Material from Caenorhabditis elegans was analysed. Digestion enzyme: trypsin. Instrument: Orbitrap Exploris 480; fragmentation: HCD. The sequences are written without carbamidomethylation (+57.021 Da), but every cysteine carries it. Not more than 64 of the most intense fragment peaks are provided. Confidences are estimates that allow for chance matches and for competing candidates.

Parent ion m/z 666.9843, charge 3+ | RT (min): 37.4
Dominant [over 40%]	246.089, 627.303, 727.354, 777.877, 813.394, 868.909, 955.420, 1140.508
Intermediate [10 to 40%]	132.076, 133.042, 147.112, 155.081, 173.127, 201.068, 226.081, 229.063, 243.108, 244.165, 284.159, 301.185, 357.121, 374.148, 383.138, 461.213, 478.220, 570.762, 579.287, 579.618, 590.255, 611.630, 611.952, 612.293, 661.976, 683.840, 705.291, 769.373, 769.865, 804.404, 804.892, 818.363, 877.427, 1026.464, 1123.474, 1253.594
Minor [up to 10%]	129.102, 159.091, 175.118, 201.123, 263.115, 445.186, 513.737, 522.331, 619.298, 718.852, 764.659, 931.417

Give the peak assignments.
147.11 = y1 +K, 244.17 = y2 +P, 301.19 = y3 +G, 461.21 = y4 +C, 590.26 = y5 +E, 705.29 = y6 +D, 818.36 = y7 +L, 955.42 = y8 +H, 478.22 = y8++, 1026.46 = y9 +A, 513.74 = y9++, 1140.51 = y10 +N, 570.76 = y10++, 1253.59 = y11 +L, 627.30 = y11++, 683.84 = y12++ +L, 727.35 = y13++ +S, 777.88 = y14++ +T, 813.39 = y15++ +A, 877.43 = y16++ +Q, 246.09 = b2 +MN, 374.15 = b3 +Q, 445.19 = b4 +A, 769.87 = b14++, 129.10 = y1-H2O, 284.16 = y3-NH3, 1123.47 = y10-NH3, 718.85 = y13-NH3++, 769.37 = y14-NH3++, 804.40 = y15-H2O++, 804.89 = y15-NH3++, 868.91 = y16-NH3++, 229.06 = b2-NH3, 357.12 = b3-NH3, 155.08 = int. GP, 173.13 = int. SL-CO, 201.12 = int. SL, 243.11 = int. NQ, 133.04 = Imm-C(cam)

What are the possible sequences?
MNQATSLLNAHLDECGPK (prob. 99%)

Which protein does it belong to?
Kinesin heavy chain (unc-116, P34540), residues 540 to 557.

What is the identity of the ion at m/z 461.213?
What appears at m/z 461.213 is y4, namely the last 4 residues (CGPK), charge 1+.

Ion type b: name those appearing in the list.
b2, b3, b4 and b14.